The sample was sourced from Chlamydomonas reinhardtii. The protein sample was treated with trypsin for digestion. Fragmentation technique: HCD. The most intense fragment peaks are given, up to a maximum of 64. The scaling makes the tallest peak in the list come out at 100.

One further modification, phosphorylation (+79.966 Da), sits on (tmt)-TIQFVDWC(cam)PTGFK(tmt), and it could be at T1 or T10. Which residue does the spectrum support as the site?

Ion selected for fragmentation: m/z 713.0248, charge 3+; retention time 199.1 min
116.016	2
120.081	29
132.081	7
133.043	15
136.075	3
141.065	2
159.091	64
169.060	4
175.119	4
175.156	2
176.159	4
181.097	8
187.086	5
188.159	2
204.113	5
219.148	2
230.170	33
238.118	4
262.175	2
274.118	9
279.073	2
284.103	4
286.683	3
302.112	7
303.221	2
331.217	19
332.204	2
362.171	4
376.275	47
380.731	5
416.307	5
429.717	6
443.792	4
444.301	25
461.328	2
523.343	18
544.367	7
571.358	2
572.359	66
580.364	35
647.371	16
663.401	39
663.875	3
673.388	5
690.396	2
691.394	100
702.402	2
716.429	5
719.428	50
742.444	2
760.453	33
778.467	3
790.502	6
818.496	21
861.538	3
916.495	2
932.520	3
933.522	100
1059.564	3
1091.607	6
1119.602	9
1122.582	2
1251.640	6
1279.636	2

T10, not T1, is consistent with b3 at 572.359, b4 at 719.428 and b6 at 933.522. The modification is located at T10, i.e. (tmt)-TIQFVDWC(cam)PT(ph)GFK(tmt).

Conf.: 99%
Explained peaks:
120.081	immonium F
133.043	immonium C(cam)
159.091	immonium W
230.170	cleaved tag
262.175	y2^2
274.118	int. DW-CO
279.073	int. PT(ph)
302.112	int. DW
303.221	a1
331.217	b1
332.204	y4-H3PO4^2
362.171	int. FVD
376.275	y1
380.731	y5-H3PO4^2
416.307	a2
429.717	y5^2
444.301	b2
523.343	y2
544.367	a3
572.359	b3
580.364	y3
663.401	y4-H3PO4
702.402	b4-NH3
719.428	b4
760.453	y5-H3PO4
790.502	a5
818.496	b5
916.495	b6-NH3
933.522	b6
1091.607	a7
1119.602	b7
1251.640	a8
1279.636	b8